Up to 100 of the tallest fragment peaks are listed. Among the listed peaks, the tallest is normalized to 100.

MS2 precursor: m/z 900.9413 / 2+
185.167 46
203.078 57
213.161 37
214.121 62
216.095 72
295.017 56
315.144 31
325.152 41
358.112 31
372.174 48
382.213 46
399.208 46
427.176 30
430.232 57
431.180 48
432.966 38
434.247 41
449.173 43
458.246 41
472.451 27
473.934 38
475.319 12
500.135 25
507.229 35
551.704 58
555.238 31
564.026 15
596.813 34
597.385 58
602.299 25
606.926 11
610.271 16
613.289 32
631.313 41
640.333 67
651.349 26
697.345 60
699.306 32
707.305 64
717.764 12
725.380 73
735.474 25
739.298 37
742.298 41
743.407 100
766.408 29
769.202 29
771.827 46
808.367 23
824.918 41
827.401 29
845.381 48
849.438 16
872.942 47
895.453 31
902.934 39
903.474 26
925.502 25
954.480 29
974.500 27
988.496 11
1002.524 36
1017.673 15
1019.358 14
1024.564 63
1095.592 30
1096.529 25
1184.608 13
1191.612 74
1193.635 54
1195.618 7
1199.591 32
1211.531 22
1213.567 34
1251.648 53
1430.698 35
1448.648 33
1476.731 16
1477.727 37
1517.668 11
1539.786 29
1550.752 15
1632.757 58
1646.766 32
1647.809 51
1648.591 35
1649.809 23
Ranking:
  GPP(ox)GPMGPPGLAGPPGESGR, probability 0.35
  other, probability 0.65
Peak assignments: 325.152 = b4 | 602.299 = y6 | 610.271 = b7 | 827.401 = y9 | 1191.612 = y13 | 1199.591 = b14 | 1476.731 = y16

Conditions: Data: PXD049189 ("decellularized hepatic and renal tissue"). Species: Mus musculus. The study characterizes the matrisome of mouse liver and kidney extracellular matrix scaffolds produced by a perfusion-based whole organ decellularization protocol. Decellularized liver scaffolds (ten, with technical replicates for five) and decellularized kidney pairs (three) were analysed by label-free shotgun proteomics to compare tissue-specific matrisome composition. Digestion of the proteins employed trypsin. Spectra were acquired on impact II.